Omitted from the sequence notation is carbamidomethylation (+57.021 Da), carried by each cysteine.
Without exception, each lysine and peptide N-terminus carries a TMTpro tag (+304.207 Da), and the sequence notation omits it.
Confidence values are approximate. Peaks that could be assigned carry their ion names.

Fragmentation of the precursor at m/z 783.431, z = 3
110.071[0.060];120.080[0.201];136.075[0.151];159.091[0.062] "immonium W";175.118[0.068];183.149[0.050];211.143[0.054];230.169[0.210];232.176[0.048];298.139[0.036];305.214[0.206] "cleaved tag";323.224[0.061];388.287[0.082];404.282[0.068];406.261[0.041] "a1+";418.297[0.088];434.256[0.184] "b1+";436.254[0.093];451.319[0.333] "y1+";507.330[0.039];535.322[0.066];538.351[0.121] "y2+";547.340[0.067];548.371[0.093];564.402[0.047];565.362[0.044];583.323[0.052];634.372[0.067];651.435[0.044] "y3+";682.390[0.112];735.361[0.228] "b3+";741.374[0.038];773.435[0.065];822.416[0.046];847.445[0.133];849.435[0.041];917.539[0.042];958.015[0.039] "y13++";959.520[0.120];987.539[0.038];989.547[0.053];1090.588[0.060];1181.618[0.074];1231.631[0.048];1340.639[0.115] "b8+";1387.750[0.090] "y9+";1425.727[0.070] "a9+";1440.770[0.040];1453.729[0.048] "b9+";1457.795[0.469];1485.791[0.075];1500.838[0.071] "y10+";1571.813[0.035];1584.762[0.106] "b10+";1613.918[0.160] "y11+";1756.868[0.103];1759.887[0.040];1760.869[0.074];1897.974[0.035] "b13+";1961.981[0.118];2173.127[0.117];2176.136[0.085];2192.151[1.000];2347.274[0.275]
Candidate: EWDLLNENIMLLSK with a sodium ion in place of a proton (+21.982 Da) (unlocalised) (90%)
Protein's organism: Mus musculus

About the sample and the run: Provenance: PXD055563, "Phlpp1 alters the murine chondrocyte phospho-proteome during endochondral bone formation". Derived from Mus musculus. The sample: material: chondrocytes; extract: total protein (unenriched); fraction: 10. Cleaved with trypsin. Data acquired on Orbitrap Fusion Lumos.